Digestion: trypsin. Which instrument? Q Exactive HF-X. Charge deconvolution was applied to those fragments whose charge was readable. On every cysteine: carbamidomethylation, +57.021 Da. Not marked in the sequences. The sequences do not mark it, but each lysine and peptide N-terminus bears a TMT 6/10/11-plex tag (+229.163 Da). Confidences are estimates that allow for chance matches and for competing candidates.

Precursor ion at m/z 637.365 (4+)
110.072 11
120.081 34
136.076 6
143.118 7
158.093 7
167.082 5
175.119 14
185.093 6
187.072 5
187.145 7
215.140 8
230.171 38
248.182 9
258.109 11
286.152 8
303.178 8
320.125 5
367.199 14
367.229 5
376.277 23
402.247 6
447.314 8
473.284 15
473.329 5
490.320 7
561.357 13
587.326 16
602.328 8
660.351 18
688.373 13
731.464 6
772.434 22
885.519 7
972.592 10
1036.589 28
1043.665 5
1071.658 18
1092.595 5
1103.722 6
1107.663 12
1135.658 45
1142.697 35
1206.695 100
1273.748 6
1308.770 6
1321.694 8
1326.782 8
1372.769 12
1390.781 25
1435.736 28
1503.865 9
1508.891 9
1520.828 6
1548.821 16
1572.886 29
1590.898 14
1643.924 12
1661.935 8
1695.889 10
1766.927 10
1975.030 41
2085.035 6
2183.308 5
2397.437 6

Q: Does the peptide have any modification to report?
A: Yes, modified as follows: oxidation on M3.

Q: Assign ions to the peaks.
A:
* 175.12 = y1 +R
* 303.18 = y3 +GA
* 402.25 = y4 +V
* 473.28 = y5 +A
* 602.33 = y6 +E
* 772.43 = y8 +IG
* 885.52 = y9 +L
* 1036.59 = b5
* 1135.66 = b6 +V
* 1206.70 = b7 +A
* 1390.78 = b9 +PS
* 1503.87 = b10 +L
* 1590.90 = b11 +S
* 1661.94 = b12 +A
* 158.09 = y1-NH3
* 286.15 = y3-NH3
* 972.59 = b5-CH4SO
* 1071.66 = b6-CH4SO
* 1142.70 = b7-CH4SO
* 1326.78 = b9-CH4SO
* 1372.77 = b9-H2O
* 1572.89 = b11-H2O
* 1643.92 = b12-H2O
* 1107.66 = a6
* 167.08 = internal-PS-H2O
* 185.09 = internal-PS
* 187.07 = internal-GE
* 258.11 = internal-GEA
* 230.17 = cleaved tag

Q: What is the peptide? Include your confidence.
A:
1. SKM[Oxidation]SQVAPSLSALIGEAVGAR | 99%

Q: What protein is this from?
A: Nucleolar protein 56 (NOP56, O00567), residues 287 to 307.